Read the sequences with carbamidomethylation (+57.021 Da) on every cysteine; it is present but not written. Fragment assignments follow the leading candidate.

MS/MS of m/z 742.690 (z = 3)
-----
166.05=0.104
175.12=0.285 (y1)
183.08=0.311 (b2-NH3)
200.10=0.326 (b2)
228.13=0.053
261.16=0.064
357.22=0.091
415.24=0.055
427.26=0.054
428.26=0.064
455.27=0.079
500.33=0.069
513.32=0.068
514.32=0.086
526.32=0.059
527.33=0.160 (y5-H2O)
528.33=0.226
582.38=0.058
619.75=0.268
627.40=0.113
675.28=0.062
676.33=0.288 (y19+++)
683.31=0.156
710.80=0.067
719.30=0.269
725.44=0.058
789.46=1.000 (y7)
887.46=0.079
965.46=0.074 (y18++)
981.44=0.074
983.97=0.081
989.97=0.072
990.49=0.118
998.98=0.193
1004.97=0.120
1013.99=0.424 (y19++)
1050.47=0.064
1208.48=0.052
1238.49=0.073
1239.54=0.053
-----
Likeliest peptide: AQPSSASYQPVPADPFAIVSR and a potassium ion in place of a proton (+37.956 Da), position not fixed by the fragments
Match probability: 40%
Alternative assignments: another sequence or form [60%]
Precursor neutral mass: 2225.048 Da

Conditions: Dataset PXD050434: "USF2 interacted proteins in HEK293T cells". Species: Homo sapiens. The digest was prepared with trypsin. Instrument used: Orbitrap Exploris 240. Fragmentation used: HCD.